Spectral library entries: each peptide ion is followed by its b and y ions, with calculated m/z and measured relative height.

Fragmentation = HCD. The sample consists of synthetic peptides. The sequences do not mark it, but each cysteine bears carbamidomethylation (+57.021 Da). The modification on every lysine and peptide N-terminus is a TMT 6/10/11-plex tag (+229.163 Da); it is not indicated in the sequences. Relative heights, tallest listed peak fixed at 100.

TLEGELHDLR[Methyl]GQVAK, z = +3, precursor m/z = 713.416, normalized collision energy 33
331.22	4	b1+
376.28	4	y1+
444.30	3	b2+
447.31	4	y2+
505.28	2	b7++
507.83	100	y7++
546.38	3	y3+
562.79	7	b8++
565.35	1	y8++
573.34	5	b3+
619.33	2	b9++
633.88	1	y9++
674.44	1	y4+
690.42	7	y10++
704.39	3	b10++
731.46	9	y5+
759.41	7	b5+
783.45	5	y12++
847.97	4	y13++
872.49	4	b6+
881.99	2	b14++
904.52	5	y14++
1124.58	22	b8+

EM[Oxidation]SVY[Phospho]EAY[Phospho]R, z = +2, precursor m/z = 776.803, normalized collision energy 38
175.12	100	y1+
359.21	85	b1+
418.15	28	y2+
489.19	50	y3+
506.25	10	b2+
593.28	11	b3+
618.23	9	y4+
692.35	17	b4+
861.26	16	y5+
935.38	7	b5+
960.33	24	y6+
1047.36	23	y7+
1064.42	8	b6+
1135.46	10	b7+
1378.49	3	b8+

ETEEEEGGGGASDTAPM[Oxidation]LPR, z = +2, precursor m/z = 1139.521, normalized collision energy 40
175.12	38	y1+
272.17	68	y2+
359.21	100	b1+
385.26	29	y3+
460.26	44	b2+
589.30	79	b3+
629.34	5	y5+
718.35	84	b4+
801.43	13	y7+
847.39	70	b5+
976.43	52	b6+
1033.45	27	b7+
1090.47	22	b8+
1147.50	21	b9+
1204.52	21	b10+
1275.55	21	b11+
1362.59	6	b12+
1477.61	33	b13+
1578.66	13	b14+
1649.70	8	b15+

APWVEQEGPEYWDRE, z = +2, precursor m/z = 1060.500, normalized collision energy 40
148.06	1	y1+
301.21	100	b1+
304.16	75	y2+
398.26	13	b2+
419.19	11	y3+
584.34	26	b3+
605.27	11	y4+
683.41	15	b4+
768.33	21	y5+
812.45	14	b5+
897.37	1	y6+
940.51	6	b6+
994.43	7	y7+
1051.45	32	y8+
1069.55	6	b7+
1126.57	3	b8+
1180.49	7	y9+
1308.55	7	y10+
1437.59	4	y11+
1536.66	3	y12+
1819.79	1	y14+